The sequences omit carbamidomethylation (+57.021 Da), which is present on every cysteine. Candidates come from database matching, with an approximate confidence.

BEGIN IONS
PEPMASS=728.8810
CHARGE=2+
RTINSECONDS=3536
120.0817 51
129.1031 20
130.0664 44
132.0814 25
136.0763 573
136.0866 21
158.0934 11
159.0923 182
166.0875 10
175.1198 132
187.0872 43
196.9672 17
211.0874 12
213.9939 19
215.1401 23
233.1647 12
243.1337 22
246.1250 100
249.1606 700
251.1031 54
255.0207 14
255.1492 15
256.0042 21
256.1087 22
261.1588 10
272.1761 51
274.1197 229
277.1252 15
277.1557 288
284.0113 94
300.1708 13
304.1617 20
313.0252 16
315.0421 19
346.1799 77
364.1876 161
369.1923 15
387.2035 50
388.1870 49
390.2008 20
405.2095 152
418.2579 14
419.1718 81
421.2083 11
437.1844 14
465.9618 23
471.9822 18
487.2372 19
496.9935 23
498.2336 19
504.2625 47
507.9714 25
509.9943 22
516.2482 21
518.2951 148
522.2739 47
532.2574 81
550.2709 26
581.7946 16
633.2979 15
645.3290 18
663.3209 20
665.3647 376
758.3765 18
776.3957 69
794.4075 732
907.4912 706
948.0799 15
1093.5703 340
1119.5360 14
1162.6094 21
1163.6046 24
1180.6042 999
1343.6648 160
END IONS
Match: IYSWIEFITER, 0.99
Mods: none; Formula: C70H101N15O19; Theoretical neutral mass: 1455.7398 Da; Mass error: +5.2 ppm; Intensity explained: 90%; Protein match: Carboxypeptidase B2 (CPB2, Q96IY4); Observed mass: 1455.747 Da; Stretches of unproven order: none
Annotated peaks: y1 175.12, y2 304.16, y3 405.21, y4 518.30, y5 665.36, y6 794.41, y7 907.49, y8 1093.57, y9 1180.60, y10 1343.66, b2 277.16, b3 364.19, b4 550.27, y1-NH3 158.09, y3-H2O 387.20, y3-NH3 388.19, y6-H2O 776.40, y9-H2O 2+ 581.79, b3-H2O 346.18, b4-H2O 532.26, a2 249.16, a4 522.27, int IT 215.14, int FI-CO 233.16, int IE 243.13, int SW-CO 246.13, int YS 251.10, int SW-H2O 256.11, int FI 261.16, int WI-CO 272.18, int SW 274.12, int WI 300.17, int IEF 390.20, int YSW-H2O 419.17, int YSW 437.18, int SWIE 516.25, imm F 120.08, imm Y 136.08, imm W 159.09

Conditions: The sample is from Homo sapiens. MS/MS fragmentation: HCD.